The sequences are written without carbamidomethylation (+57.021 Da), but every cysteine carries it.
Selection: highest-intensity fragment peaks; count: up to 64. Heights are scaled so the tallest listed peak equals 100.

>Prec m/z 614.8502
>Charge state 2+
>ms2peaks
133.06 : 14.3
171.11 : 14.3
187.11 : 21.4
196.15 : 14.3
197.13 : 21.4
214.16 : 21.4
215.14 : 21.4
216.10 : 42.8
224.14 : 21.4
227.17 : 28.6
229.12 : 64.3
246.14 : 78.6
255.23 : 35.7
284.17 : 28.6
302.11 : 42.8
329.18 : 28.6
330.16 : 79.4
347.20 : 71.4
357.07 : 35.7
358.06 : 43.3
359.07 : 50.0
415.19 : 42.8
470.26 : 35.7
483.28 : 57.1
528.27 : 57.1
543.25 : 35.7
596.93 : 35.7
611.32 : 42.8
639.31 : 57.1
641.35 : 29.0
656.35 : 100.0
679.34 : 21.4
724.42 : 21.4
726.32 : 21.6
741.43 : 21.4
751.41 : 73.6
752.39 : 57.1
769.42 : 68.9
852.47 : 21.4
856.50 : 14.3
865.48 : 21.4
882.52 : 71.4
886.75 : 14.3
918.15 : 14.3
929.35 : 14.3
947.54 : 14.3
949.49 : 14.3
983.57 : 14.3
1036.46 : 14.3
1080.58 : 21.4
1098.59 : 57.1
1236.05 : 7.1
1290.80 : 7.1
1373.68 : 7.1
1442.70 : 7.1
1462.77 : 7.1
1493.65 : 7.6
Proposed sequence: QLLDWLLTNL (confidence 99%)
Mods: none
Elemental formula: C58H93N13O16
Calculated monoisotopic mass: 1227.6863 Da
Error: -0.4 ppm
Bond coverage: 5 of 9
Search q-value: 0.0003
Source protein: A-kinase anchoring protein 4 (AKAP4, A0A286ZWH7)
Location: 854-863
Protein's organism: Sus scrofa
Order not fixed by the main ion series: Q1-D4, N9-L10
Assigned peaks:
246.14,y(2)
347.20,y(3)
470.26,b(4)
656.35,b(5)
769.42,b(6)
882.52,b(7)
983.57,b(8)
229.12,y(2)-NH3
329.18,y(3)-H2O
330.16,y(3)-NH3
741.43,y(6)-H2O
224.14,b(2)-H2O
639.31,b(5)-NH3
751.41,b(6)-H2O
752.39,b(6)-NH3
865.48,b(7)-NH3
1080.58,b(9)-NH3
214.16,a(2)
302.11,int. DW

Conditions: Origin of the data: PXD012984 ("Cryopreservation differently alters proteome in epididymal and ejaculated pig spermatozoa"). The sample was sourced from Sus scrofa domesticus. Recorded for this sample: material: spermatozoa. The peptides result from digestion with trypsin. Spectra from TripleTOF 5600.